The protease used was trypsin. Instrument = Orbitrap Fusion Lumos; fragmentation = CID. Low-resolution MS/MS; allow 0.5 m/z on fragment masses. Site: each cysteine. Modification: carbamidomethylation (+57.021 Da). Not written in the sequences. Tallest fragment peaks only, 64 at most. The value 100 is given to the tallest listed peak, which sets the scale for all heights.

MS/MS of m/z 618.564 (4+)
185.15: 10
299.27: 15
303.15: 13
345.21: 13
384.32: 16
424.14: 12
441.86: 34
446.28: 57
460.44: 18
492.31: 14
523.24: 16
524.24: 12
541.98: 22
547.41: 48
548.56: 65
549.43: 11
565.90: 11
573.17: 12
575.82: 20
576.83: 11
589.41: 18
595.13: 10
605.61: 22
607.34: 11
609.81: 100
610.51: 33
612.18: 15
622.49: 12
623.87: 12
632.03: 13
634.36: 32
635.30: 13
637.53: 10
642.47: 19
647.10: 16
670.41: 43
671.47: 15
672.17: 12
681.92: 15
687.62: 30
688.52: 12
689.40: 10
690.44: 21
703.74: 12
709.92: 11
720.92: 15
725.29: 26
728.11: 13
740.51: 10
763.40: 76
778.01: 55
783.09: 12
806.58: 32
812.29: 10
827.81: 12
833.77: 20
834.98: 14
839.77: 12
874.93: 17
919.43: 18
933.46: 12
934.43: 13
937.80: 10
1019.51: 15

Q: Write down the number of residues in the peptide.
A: Number of residues: 22.

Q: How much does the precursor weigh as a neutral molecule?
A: 2470.227 Da, from (m/z − 1.00728) × 4.

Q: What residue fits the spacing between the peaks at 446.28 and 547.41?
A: Between the peaks lies a gap of 101.13, matching threonine (T), for which the residue mass is 101.05.

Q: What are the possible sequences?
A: ALNLFFVLHADHGQNCSTTAVR, probability 99%

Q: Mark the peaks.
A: b2 = 185.15, b3 = 299.27, y3 = 345.21, y4 = 446.28, y5 = 547.41, y6 = 634.36, y6 isotope = 635.30, y18^3+ = 687.62, y19^3+ = 725.29, y20^3+ = 763.40, y15^2+ = 833.77, b15^2+ = 839.77, b16^2+ = 919.43